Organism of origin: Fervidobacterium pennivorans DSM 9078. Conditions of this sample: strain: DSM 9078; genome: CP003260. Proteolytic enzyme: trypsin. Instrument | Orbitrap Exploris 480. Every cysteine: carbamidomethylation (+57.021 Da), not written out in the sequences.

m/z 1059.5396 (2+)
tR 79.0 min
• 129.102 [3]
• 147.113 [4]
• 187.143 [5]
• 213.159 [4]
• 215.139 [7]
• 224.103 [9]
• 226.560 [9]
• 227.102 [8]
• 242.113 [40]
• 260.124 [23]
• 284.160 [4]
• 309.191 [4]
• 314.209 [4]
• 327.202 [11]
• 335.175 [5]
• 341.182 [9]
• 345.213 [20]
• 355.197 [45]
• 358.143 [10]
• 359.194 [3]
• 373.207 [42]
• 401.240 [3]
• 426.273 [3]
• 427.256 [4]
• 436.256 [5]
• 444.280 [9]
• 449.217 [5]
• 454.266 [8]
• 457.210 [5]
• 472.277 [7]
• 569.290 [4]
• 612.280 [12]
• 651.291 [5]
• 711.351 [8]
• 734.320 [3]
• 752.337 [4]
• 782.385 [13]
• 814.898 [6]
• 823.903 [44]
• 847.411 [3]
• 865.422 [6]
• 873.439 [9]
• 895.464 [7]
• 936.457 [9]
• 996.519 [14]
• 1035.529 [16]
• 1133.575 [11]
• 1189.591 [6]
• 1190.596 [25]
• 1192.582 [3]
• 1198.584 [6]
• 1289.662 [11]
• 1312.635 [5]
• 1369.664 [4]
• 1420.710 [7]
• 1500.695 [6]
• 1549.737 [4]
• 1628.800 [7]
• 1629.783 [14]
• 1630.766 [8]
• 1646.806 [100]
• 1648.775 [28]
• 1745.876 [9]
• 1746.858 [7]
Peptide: ASTIVPEMVGHTIAVYNGMK
Certainty: high
Modifications: none
Error: -0.1 ppm
Matched intensity: 76%
Measured neutral mass: 2117.065 Da
Stretches of unproven order: A1-T3, G18-M19
Annotation: 147.113: y1; 335.175: y3; 449.217: y4; 612.280: y5; 711.351: y6; 782.385: y7; 895.464: y8; 996.519: y9; 1133.575: y10; 1190.596: y11; 1289.662: y12; 1420.710: y13; 1549.737: y14; 1646.806: y15; 823.903: y15^2+; 1745.876: y16; 873.439: y16^2+; 260.124: b3; 373.207: b4; 472.277: b5; 129.102: y1-H2O; 1628.800: y15-H2O; 1629.783: y15-NH3; 814.898: y15-H2O^2+; 242.113: b3-H2O; 355.197: b4-H2O; 454.266: b5-H2O; 345.213: a4; 444.280: a5; 187.143: internal-TI-CO; 213.159: internal-IV; 215.139: internal-TI; 227.102: internal-PE; 314.209: internal-TIV; 358.143: internal-PEM; 401.240: internal-STIV; 457.210: internal-VPEM; 651.291: internal-PEMVGH